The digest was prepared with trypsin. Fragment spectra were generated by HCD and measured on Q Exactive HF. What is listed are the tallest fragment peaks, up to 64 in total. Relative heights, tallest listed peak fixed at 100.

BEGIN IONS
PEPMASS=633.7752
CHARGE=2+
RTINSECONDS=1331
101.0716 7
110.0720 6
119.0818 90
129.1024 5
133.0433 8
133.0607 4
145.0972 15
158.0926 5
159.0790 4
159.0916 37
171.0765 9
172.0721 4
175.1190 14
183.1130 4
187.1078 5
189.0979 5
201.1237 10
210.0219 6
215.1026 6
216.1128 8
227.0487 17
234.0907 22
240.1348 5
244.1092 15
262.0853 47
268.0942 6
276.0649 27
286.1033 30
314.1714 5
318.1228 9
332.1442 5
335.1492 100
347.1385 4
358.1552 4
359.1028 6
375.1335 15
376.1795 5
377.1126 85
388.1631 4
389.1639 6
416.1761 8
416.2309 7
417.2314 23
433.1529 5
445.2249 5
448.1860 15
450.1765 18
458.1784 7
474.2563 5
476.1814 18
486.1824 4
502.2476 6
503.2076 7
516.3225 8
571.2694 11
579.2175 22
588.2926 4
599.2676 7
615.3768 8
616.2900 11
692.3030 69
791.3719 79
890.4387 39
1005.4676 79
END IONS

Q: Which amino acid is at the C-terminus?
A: Arginine, R.

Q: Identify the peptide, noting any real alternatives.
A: TC[Carbamidomethyl]DVVLEDC[Carbamidomethyl]R, probability 0.99

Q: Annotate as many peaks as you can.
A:
133.0433	imm(C(cam))
158.0926	y1-NH3
175.1190	y1
187.1078	int. DV-CO
215.1026	int. DV
234.0907	a2
262.0853	b2
276.0649	int. C[Carbamidomethyl]D
314.1714	int. DVV
318.1228	y2-NH3
335.1492	y2
359.1028	b3-H2O
375.1335	int. C[Carbamidomethyl]DV
377.1126	b3
433.1529	y3-NH3
448.1860	a4
450.1765	y3
476.1814	b4
579.2175	y4
692.3030	y5
791.3719	y6
890.4387	y7
1005.4676	y8